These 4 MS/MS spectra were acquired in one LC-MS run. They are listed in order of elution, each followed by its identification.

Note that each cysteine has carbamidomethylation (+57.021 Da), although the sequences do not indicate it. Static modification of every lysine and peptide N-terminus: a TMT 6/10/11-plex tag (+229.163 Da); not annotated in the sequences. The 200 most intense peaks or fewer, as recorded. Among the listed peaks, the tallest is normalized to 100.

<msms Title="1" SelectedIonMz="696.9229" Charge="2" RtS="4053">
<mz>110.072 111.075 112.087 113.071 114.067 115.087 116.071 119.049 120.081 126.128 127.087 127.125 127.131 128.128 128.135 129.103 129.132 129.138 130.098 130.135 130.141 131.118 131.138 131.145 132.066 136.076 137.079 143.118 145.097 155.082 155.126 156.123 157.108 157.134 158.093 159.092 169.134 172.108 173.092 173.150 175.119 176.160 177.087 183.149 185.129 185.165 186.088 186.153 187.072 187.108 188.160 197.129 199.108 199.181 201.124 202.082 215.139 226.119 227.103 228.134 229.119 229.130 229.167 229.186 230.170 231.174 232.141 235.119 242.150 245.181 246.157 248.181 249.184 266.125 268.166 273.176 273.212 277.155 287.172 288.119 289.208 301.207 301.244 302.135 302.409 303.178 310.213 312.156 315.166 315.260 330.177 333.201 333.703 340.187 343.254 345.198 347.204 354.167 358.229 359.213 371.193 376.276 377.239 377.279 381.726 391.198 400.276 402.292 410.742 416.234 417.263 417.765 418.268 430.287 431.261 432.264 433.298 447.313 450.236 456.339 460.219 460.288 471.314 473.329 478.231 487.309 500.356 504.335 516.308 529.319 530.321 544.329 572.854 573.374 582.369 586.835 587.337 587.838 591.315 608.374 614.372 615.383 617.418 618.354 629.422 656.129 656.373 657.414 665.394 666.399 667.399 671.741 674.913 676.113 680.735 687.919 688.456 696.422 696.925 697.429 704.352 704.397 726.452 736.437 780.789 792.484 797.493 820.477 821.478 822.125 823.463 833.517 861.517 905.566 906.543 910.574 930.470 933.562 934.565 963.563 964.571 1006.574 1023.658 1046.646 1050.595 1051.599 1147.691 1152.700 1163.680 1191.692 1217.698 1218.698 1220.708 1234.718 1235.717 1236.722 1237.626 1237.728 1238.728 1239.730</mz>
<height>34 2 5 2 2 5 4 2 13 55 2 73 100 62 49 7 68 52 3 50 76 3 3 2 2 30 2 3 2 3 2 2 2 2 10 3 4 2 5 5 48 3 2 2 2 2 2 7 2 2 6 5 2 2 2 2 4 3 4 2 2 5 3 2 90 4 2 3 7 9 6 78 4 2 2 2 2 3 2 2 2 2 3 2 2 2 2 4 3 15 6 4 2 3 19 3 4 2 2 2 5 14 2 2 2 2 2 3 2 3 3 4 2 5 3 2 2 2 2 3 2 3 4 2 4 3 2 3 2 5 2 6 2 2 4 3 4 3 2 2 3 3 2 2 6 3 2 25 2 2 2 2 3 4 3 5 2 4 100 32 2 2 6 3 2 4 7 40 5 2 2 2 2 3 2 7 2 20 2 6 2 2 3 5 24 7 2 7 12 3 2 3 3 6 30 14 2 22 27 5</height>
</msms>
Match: LSGGLYIITAR [99%]
Error: -1.9 ppm
Intensity explained: 64%
Bonds covered: 10 of 10
Labelled peaks: R-NH3 immonium 112.09, reporter 126.13, reporter 127.13, reporter 127.13, reporter 128.13, reporter 128.14, reporter 129.13, reporter 129.14, reporter 130.14, reporter 130.14, reporter 131.14, reporter 131.15, Y immonium 136.08, Y immonium 13C 137.08, y1-H2O 157.11, y1-NH3 158.09, y1 175.12, internal SGG 202.08, internal GGL 228.13, y2-NH3 229.13, tag ion 230.17, tag ion 13C 231.17, y2 246.16, internal SGGL 315.17, a1 315.26, y3-NH3 330.18, b1 343.25, y3 347.20, internal GGLY 391.20, a2 402.29, b2 430.29, y4 460.29, b3 487.31, b4 544.33, y5 573.37, a5 629.42, b5 657.41, parent-H2O++ 687.92, parent++ 696.93, parent++ 13C 697.43, y6 736.44, a6 792.48, b6 820.48, b6 13C 821.48, a7 905.57, y8 906.54, b7 933.56, b7 13C 934.57, y9 963.56, y9 13C 964.57, b8 1046.65, y10 1050.60, y10 13C 1051.60, b9 1147.69

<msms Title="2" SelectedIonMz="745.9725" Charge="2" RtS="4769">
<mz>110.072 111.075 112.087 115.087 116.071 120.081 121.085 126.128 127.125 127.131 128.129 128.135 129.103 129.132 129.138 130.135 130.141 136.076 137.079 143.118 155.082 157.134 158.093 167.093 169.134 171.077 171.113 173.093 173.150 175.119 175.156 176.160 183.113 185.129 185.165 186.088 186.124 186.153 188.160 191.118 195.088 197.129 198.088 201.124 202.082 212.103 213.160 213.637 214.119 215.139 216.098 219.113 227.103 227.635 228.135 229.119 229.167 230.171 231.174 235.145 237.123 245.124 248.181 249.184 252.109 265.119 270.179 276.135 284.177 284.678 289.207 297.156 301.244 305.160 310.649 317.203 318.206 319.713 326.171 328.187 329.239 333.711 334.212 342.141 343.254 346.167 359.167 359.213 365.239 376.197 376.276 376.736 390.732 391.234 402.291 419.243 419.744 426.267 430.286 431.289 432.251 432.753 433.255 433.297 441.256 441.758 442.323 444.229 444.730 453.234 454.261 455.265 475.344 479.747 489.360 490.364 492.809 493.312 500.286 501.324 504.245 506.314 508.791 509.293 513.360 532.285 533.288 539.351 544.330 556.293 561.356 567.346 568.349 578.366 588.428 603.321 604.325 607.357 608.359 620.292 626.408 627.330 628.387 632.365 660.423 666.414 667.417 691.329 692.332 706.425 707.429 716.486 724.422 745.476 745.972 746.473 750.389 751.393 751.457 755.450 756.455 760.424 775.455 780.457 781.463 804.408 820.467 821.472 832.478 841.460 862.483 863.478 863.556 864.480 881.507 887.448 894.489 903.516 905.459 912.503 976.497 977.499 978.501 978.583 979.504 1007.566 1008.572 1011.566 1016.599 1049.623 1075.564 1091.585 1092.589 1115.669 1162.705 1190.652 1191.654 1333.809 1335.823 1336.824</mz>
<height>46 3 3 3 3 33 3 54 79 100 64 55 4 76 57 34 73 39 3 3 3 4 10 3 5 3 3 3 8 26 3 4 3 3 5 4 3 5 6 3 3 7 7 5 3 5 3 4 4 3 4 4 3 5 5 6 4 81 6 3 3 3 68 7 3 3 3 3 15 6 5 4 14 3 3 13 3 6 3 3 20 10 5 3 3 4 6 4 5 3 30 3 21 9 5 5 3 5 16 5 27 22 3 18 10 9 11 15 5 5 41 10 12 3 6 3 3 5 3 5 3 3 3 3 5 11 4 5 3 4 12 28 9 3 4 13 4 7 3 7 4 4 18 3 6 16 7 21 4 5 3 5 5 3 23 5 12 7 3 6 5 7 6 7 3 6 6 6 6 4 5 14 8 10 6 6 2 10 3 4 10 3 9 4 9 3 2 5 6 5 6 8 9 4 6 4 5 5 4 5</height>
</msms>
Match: VLADFGAIVK [99%]
Error: +2.0 ppm
Intensity explained: 44%
Bonds covered: 9 of 9
Labelled peaks: F immonium 120.08, F immonium 13C 121.09, reporter 126.13, reporter 127.13, reporter 127.13, reporter 128.13, reporter 128.14, reporter 129.13, reporter 129.14, reporter 130.14, reporter 130.14, tag ion 230.17, tag ion 13C 231.17, a1 301.24, b1 329.24, y1 376.28, b2 442.32, y2 475.34, b3 513.36, y3 588.43, b4 628.39, y5 716.49, parent++ 745.97, parent++ 13C 746.47, b5 775.46, b6 832.48, y6 863.56, b7 903.52, y7 978.58, b8 1016.60, y8 1049.62, b9 1115.67, y9 1162.71
Probable co-eluting peptide: M[Oxidation]QDAITAVINASDVQGK, charge 3, m/z 745.74; its peaks: y2 433.30, y3 561.36, b3 620.29, y4 660.42, b4 691.33, b5 804.41, y6 862.48, b6 905.46, b7 976.50, b8 1075.56

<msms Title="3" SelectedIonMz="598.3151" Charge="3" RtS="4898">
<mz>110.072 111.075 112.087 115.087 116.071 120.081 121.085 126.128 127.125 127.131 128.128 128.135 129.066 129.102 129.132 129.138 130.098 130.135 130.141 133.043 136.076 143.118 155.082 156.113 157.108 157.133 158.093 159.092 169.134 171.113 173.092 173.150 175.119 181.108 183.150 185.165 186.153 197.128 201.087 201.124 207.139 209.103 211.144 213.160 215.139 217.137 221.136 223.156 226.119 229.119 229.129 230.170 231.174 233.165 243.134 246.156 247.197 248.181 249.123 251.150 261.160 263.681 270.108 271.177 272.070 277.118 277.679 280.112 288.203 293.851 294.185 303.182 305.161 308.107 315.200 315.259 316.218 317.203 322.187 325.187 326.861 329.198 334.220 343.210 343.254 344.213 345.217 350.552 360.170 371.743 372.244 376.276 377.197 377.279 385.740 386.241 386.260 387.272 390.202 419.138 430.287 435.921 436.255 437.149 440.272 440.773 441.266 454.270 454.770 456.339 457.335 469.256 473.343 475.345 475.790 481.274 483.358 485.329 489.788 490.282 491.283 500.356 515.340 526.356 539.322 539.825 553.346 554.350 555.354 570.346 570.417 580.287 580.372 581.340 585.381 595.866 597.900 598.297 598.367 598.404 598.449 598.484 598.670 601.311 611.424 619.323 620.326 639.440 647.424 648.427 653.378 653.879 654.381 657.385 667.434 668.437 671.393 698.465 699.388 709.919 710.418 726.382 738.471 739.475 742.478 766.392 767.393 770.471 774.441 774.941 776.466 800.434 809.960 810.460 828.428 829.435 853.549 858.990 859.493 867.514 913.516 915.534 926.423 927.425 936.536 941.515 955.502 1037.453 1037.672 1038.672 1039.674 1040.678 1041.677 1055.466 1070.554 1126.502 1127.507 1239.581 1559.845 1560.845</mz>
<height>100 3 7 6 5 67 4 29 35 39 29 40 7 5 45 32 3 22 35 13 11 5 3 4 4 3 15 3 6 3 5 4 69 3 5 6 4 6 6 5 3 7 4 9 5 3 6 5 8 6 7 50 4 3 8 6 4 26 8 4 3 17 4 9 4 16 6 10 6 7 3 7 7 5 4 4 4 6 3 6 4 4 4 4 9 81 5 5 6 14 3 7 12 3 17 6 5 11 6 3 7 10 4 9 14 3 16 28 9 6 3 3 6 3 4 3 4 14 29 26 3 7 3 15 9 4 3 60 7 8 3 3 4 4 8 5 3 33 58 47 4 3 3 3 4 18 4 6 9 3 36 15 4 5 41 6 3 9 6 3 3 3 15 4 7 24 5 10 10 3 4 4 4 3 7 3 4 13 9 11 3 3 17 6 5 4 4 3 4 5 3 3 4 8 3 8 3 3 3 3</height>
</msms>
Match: NPLLAECFELMAR [99%]
Error: +1.1 ppm
Intensity explained: 47%
Bonds covered: 12 of 12
Labelled peaks: R-NH3 immonium 112.09, F immonium 120.08, F immonium 13C 121.09, reporter 126.13, reporter 127.13, reporter 127.13, reporter 128.13, reporter 128.14, reporter 129.13, reporter 129.14, reporter 130.14, reporter 130.14, C(cam) immonium 133.04, y1-H2O 157.11, y1-NH3 158.09, y1 175.12, y2-NH3 229.13, tag ion 230.17, tag ion 13C 231.17, y2 246.16, a1 316.22, b1 344.21, b1 13C 345.22, y3-NH3 360.17, y3 377.20, internal FEL 390.20, internal ECF-H2O 419.14, internal ECF 437.15, b2 441.27, y4 490.28, y4 13C 491.28, a3 526.36, b3 554.35, b3 13C 555.35, y5-H2O 601.31, y5 619.32, y5 13C 620.33, a4 639.44, b4 667.43, b4 13C 668.44, b5 738.47, b5 13C 739.48, y6 766.39, y6 13C 767.39, b6 867.51, y7 926.42, y7 13C 927.43, y8-H2O 1037.45, y8 1055.47, y9 1126.50, y9 13C 1127.51, y10 1239.58
Probable co-eluting peptide: LLELPIIR, charge 2, m/z 598.40; its peaks: y2 288.20, b2 456.34, b3 585.38, y5 611.42, b4 698.47, y7 853.55

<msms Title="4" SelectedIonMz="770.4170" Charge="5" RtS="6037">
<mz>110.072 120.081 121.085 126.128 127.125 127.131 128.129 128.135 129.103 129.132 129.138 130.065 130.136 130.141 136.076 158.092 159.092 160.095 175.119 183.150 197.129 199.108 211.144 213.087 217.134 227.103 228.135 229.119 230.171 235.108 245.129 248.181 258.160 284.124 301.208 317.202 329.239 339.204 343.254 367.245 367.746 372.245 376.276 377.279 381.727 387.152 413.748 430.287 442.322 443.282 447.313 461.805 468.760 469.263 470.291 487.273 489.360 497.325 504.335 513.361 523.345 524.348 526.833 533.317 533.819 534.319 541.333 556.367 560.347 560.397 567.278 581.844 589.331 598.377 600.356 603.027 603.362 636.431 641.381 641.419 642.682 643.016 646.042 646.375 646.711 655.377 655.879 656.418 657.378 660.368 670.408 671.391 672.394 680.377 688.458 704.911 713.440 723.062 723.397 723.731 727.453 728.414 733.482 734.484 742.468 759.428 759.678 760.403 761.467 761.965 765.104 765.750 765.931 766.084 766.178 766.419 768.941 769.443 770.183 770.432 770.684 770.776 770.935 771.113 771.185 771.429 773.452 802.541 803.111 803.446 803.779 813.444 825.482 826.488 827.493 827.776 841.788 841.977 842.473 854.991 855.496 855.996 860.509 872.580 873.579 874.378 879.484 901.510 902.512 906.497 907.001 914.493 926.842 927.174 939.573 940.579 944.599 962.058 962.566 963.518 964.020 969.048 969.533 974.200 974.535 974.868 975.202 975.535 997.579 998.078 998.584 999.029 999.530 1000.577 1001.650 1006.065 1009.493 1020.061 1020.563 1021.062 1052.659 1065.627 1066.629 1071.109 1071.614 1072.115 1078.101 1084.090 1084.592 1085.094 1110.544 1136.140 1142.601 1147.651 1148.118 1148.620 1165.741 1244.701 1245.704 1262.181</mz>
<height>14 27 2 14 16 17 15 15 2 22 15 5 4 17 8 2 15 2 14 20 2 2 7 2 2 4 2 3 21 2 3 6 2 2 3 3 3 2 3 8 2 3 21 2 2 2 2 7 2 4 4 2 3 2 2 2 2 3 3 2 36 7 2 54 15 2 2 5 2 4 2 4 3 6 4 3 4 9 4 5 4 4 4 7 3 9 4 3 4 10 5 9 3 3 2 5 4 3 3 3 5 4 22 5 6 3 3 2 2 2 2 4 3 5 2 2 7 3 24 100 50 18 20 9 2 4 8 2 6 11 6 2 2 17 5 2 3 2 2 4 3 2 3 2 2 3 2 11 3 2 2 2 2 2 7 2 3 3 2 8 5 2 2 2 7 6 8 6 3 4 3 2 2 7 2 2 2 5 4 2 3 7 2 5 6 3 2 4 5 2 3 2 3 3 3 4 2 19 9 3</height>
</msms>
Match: SLPALDLILGGHEHENIQQWVGDDFTPIFK [99%]
Error: +3.5 ppm
Intensity explained: 37%
Bonds covered: 19 of 29
Labelled peaks: H immonium 110.07, F immonium 120.08, F immonium 13C 121.09, reporter 126.13, reporter 127.13, reporter 127.13, reporter 128.13, reporter 128.14, reporter 129.13, reporter 129.14, reporter 130.14, reporter 130.14, W immonium 159.09, W immonium 13C 160.10, internal LGG 228.14, tag ion 230.17, b1 317.20, y4++ 367.25, y4++ 13C 367.75, y1 376.28, y1 13C 377.28, internal VGDD 387.15, b2 430.29, y2 523.35, y2 13C 524.35, b4 598.38, y3 636.43, b16+++ 642.68, b16+++ 13C 643.02, b17+++ 680.38, b18+++ 723.06, b18+++ 13C 723.40, b18+++ 13C2 723.73, y4 733.48, y4 13C 734.48, b19+++ 765.75, b19+++ 13C 766.08, b19+++ 13C2 766.42, b13++ 773.45, b6 826.49, b6 13C 827.49, b20+++ 827.78, b14++ 841.98, b14++ 13C 842.47, b15++ 906.50, b15++ 13C 907.00, b7 939.57, b7 13C 940.58, b16++ 963.52, b16++ 13C 964.02, b17++ 1020.06, b17++ 13C 1020.56, b17++ 13C2 1021.06, b8 1052.66, b18++ 1084.09, b18++ 13C 1084.59, b18++ 13C2 1085.09, b19++ 1148.12, b19++ 13C 1148.62, b9 1165.74

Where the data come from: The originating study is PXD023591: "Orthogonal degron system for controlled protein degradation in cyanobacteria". Taxon: Synechococcus elongatus PCC 7942 = FACHB-805. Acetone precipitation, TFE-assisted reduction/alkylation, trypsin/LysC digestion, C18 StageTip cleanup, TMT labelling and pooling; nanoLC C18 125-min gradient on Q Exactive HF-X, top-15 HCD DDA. Sample conditions: strain: PCC 7942; method: TMT labelling, nanoLC-MS/MS Q Exactive HF-X, HCD DDA; mixed conditions: uninduced, 2 h induced, 4 h induced degron system (3 replicates each). Enzyme: trypsin.